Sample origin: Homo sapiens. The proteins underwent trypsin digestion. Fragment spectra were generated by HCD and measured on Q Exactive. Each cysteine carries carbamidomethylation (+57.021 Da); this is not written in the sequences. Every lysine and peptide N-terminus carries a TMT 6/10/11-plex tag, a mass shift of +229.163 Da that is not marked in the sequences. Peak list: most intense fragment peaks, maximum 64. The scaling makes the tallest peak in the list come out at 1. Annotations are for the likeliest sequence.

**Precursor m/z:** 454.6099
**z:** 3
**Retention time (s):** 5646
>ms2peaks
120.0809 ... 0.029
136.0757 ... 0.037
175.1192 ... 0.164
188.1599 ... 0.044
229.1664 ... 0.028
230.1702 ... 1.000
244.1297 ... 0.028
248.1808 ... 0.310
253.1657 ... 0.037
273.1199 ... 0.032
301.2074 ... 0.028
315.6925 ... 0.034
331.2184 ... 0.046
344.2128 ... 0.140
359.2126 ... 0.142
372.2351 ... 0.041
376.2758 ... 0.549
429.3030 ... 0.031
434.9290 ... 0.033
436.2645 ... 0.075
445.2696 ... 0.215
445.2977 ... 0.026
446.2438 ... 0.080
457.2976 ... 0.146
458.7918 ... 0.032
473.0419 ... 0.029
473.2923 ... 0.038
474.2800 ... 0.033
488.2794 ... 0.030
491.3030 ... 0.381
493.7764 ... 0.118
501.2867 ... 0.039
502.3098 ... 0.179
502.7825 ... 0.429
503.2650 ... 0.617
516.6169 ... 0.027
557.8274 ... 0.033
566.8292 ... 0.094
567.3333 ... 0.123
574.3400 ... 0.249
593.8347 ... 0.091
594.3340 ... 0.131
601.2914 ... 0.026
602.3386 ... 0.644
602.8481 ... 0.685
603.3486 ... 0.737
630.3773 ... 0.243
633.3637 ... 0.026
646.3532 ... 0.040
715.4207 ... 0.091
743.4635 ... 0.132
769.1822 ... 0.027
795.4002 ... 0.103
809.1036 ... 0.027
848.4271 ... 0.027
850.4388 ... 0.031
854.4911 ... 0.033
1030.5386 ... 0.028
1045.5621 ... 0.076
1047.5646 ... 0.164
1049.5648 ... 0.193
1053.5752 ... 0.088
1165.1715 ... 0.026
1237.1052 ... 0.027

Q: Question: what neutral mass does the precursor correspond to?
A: 1360.808 Da, calculated as (m/z − 1.00728) × 3.

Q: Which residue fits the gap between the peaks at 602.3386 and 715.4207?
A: Observed difference: 113.0821. Matching residue: leucine or isoleucine (L/I). Residue mass: 113.0841.

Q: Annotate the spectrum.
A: 376.2758: y(1); 491.3030: y(2); 458.7918: y(6)^2+; 502.3098: y(7)^2+; 359.2126: b(1); 446.2438: b(2); 503.2650: b(3); 602.3386: b(4); 715.4207: b(5); 436.2645: b(6)^2+; 493.7764: b(7)^2+; 473.2923: y(2)-18; 474.2800: y(2)-17; 630.3773: y(3)-17; 315.6925: y(3)-17^2+; 743.4635: y(4)-17; 372.2351: y(4)-17^2+; 854.4911: b(6)-17; 331.2184: a(1); 574.3400: a(4); 244.1297: internal SGV; 230.1702: whole tag

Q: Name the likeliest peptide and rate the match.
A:
* ESGVLRDK (0.99)

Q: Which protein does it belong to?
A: CAP-Gly domain-containing linker protein 2 (CLIP2, Q9UDT6), residues 559 to 566.

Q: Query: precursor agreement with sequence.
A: With a calculated m/z of 454.6099, the error comes to -0.1 ppm.

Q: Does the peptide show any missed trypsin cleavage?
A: Cleavage did not occur after R6; the total is 1.